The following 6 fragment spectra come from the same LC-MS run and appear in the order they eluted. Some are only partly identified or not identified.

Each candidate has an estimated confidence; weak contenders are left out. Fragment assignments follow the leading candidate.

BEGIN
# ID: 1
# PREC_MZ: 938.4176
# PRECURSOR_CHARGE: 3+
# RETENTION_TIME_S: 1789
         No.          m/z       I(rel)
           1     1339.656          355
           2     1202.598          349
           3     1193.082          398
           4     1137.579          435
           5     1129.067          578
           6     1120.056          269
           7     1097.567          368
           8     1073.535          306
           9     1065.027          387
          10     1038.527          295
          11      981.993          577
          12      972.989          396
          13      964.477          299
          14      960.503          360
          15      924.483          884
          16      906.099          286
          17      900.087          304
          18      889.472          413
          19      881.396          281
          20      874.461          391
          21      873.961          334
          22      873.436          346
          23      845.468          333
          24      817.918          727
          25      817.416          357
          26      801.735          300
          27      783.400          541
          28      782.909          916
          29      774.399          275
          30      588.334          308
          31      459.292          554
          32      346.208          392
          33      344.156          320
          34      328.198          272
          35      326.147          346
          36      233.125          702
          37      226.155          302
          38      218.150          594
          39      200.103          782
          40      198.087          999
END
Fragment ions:
- 218.15: y2
- 346.21: y3
- 459.29: y4
- 588.33: y5
- 845.47: y7
- 960.50: y8
- 1097.57: y9
- 1339.66: y11
- 782.91: y13^2+
- 344.16: b4
- 328.20: y3-H2O
- 774.40: y13-NH3^2+
- 817.42: y14-H3PO4^2+
- 873.96: y15-H3PO4^2+
- 924.48: y16-H3PO4^2+
- 964.48: y16-H2O^2+
- 981.99: y17-H3PO4^2+
- 1038.53: y18-H3PO4^2+
- 198.09: b3-H2O
- 326.15: b4-H2O
- 200.10: AQ internal
- 226.16: PK internal
- 874.46: y15-H3PO4^2+ isotope
What it could be:
  GSAQES[Phospho]LDTIS[Phospho]PKNQHDEKELQAK [very likely, 85%]
  GS[Phospho]AQESLDTIS[Phospho]PKNQHDEKELQAK [long shot, 15%]
Too few site-determining ions to place the modification firmly.
Share of listed intensity explained: 60%
From protein: Microtubule-associated protein 2 (Map2, P20357)
Position in protein: 598-621
Taxon: Mus musculus
Order not fixed by the main ion series: G1-Q4, E5-S11, P12-K13, N14-Q15, E18-K19, A23-K24

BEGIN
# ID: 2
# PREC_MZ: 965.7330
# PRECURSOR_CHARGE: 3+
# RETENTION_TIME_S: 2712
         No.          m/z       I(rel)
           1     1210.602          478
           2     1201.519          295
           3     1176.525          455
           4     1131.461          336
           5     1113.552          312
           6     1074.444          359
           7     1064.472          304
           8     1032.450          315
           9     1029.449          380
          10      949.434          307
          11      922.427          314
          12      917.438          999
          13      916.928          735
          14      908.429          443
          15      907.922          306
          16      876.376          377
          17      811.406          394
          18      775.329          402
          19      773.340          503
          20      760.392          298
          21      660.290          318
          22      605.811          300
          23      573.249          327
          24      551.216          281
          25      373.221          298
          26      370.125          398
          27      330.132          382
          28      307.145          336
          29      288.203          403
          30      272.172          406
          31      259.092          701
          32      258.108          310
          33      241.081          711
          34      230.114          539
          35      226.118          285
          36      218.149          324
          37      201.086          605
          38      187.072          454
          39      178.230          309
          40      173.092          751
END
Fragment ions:
- 272.17: y2
- 373.22: y3
- 660.29: y6
- 775.33: y7
- 876.38: y8
- 1074.44: y10-H3PO4
- 1131.46: y11-H3PO4
What it could be:
  LPSS[Phospho]TDKEVVDTLSNGS[Phospho]ETDGDDTPR [long shot, 15%]
  LPS[Phospho]STDKEVVDTLSNGS[Phospho]ETDGDDTPR [long shot, 15%]
  LPSSTDKEVVDTLS[Phospho]NGS[Phospho]ETDGDDTPR [long shot, 15%]
  LPSSTDKEVVDT[Phospho]LSNGS[Phospho]ETDGDDTPR [long shot, 15%]
  anything else [toss-up, 40%]
Too few site-determining ions to place the modification firmly.

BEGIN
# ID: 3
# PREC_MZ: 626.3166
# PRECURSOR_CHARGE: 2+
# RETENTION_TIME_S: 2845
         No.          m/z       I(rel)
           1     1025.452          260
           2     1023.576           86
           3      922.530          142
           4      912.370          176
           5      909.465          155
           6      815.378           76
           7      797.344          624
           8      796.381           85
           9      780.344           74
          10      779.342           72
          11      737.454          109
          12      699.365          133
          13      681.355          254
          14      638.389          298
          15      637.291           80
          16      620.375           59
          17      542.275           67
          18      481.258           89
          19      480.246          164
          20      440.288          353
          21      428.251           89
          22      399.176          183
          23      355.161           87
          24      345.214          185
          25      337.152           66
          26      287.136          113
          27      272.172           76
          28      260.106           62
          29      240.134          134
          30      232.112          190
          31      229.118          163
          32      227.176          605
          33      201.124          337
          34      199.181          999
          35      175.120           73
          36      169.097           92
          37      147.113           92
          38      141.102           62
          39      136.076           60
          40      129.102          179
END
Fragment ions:
- 147.11: y1
- 345.21: y3
- 797.34: y7
- 399.18: y7^2+
- 912.37: y8
- 1025.45: y9
- 227.18: b2
- 129.10: y1-H2O
- 428.25: y4-H3PO4
- 699.37: y7-H3PO4
- 779.34: y7-H2O
- 199.18: a2
What it could be:
  LLLDPSST[Phospho]PTK [very likely, 85%]
  LLLDPSS[Phospho]TPTK [long shot, 5%]
Too few site-determining ions to place the modification firmly.
Share of listed intensity explained: 50%
From protein: Ragulator complex protein LAMTOR1 (Lamtor1, Q9CQ22)
Position in protein: 21-31
Taxon: Mus musculus
Order not fixed by the main ion series: P5-T8, P9-T10
Likely co-fragmented peptide: DLTGQVPTPPVK (2+), giving b2 229.12, y4 440.29, y6 638.39, y7 737.45, b9 909.47, y9 922.53

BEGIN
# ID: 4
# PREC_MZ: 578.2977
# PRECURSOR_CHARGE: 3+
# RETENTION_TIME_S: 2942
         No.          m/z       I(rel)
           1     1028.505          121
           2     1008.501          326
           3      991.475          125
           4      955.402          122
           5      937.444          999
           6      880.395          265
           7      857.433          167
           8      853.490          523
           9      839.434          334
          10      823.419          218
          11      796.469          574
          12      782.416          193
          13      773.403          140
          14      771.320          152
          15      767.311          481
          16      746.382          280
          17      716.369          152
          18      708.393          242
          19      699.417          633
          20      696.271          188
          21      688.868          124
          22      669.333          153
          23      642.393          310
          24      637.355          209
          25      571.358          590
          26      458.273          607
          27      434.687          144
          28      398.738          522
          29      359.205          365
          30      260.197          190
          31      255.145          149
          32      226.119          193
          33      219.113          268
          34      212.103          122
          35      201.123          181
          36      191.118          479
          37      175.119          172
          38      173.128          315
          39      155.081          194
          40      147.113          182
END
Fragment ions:
- 175.12: y1
- 359.21: y3
- 458.27: y4
- 571.36: y5
- 642.39: y6
- 699.42: y7
- 796.47: y8
- 398.74: y8^2+
- 853.49: y9
- 696.27: b6
- 767.31: b7
- 880.40: b8
- 255.15: y2-NH3
- 155.08: b2-H2O
- 669.33: b7-H3PO4
- 782.42: b8-H3PO4
- 839.43: b9-H3PO4
- 212.10: GPG internal
- 226.12: PGA internal
What it could be:
  ATRS[Phospho]AEALGPGALVSPR [toss-up, 50%]
  AT[Phospho]RSAEALGPGALVSPR [toss-up, 50%]
Too few site-determining ions to place the modification firmly.
From protein: Rho GTPase-activating protein 23 (Arhgap23, Q69ZH9)
Position in protein: 358-374
Taxon: Mus musculus

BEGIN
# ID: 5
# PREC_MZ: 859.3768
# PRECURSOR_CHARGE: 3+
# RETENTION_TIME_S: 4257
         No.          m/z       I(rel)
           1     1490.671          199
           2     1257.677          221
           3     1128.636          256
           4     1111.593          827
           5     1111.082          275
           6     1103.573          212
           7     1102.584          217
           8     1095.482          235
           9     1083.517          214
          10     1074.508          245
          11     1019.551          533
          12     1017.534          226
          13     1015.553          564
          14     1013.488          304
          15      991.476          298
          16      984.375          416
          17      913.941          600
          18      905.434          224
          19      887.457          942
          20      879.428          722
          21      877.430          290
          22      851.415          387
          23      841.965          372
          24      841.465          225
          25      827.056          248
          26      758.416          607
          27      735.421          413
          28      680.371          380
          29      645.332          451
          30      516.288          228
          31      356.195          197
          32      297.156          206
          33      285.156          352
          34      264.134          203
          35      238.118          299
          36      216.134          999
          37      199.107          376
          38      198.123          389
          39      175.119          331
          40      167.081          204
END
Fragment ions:
- 175.12: y1
- 516.29: y4
- 645.33: y5
- 758.42: y6
- 887.46: y7
- 1015.55: y8
- 1128.64: y9
- 1257.68: y10
- 879.43: y14^2+
- 216.13: b2
- 913.94: y15-H3PO4^2+
- 198.12: b2-H2O
- 199.11: b2-NH3
- 285.16: b3-H3PO4
- 356.20: b4-H3PO4
What it could be:
  SKS[Phospho]APTS[Phospho]PC[Carbamidomethyl]DQELKELENNIR [likely, 80%]
  SKSAPT[Phospho]S[Phospho]PC[Carbamidomethyl]DQELKELENNIR [long shot, 15%]
Too few site-determining ions to place the modification firmly.
From protein: Protein kinase C epsilon type (Prkce, P16054)
Position in protein: 344-364
Taxon: Mus musculus

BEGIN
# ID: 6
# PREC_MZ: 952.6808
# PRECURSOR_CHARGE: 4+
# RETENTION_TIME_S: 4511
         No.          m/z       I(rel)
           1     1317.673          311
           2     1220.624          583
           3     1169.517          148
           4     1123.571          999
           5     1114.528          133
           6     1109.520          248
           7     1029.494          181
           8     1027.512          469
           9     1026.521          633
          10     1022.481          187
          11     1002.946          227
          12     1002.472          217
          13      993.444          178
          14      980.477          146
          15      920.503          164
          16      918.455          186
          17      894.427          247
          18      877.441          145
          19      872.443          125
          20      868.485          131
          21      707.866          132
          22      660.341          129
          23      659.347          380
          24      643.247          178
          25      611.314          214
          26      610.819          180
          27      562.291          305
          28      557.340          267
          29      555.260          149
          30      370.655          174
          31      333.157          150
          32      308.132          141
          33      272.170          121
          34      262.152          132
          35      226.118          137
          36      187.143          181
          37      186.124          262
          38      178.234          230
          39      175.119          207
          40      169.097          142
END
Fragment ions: nothing assigned
What it could be: not identified

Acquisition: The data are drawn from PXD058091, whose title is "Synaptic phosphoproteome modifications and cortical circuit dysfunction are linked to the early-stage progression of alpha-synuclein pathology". Source organism: Mus musculus. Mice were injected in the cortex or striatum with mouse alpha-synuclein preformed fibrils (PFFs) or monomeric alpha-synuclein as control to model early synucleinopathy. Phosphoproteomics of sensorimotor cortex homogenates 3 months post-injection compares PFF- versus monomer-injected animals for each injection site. Conditions of this sample: strain: C57; material: sensorimotor cortex homogenate; treatment: monomeric alpha-synuclein (control); time: 3 months post-injection; extract: phosphopeptide enrichment (PolyMAC). For digestion, trypsin was used. Data were collected with HCD fragmentation on Orbitrap Fusion Lumos.